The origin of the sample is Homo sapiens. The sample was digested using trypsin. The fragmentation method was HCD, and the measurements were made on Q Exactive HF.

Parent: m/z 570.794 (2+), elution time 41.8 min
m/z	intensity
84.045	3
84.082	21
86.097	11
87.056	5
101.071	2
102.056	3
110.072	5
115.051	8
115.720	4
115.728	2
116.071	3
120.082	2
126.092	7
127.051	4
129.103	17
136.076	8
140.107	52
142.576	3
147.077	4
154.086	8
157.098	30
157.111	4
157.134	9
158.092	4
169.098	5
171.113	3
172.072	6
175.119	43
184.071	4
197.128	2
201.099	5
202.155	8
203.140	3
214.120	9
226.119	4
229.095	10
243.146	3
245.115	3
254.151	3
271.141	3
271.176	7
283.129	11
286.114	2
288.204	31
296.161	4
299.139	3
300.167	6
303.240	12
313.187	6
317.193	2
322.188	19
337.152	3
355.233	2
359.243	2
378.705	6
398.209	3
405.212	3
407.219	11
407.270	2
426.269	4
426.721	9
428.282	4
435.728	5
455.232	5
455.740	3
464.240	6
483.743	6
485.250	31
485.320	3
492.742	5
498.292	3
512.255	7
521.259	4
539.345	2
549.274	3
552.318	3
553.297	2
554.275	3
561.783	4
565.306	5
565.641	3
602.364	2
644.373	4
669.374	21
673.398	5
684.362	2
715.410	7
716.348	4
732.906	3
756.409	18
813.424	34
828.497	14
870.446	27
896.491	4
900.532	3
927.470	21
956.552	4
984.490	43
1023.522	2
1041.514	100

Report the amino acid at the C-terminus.
R, arginine.

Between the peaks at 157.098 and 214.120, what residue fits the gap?
gap=57.022; residue=glycine (G); residue mass=57.021

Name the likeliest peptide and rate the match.
VGGGGGSK(prop)YFR (confidence 90%)

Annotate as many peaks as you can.
87.056 [internal-GG-28] | 115.051 [internal-GG] | 120.082 [immonium F] | 129.103 [a2] | 136.076 [immonium Y] | 157.098 [b2] | 158.092 [y1-17] | 172.072 [internal-GGG] | 175.119 [y1] | 214.120 [b3] | 229.095 [internal-GGGG] | 243.146 [a4] | 271.141 [b4] | 322.188 [y2] | 378.705 [y5^2] | 398.209 [y6-18^2] | 407.219 [y6^2] | 426.721 [y7-18^2] | 435.728 [y7^2] | 455.232 [y8-18^2] | 464.240 [y8^2] | 483.743 [b10^2] | 485.250 [y3] | 492.742 [y9^2] | 512.255 [y10-18^2] | 521.259 [y10^2] | 561.783 [precursor-18^2] | 669.374 [y4] | 756.409 [y5] | 813.424 [y6] | 870.446 [y7] | 927.470 [y8] | 984.490 [y9] | 1041.514 [y10]

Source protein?
AP-1 complex-associated regulatory protein (AP1AR, Q63HQ0), residues 23 to 33.

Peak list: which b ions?
b2, b3, b4 and b10.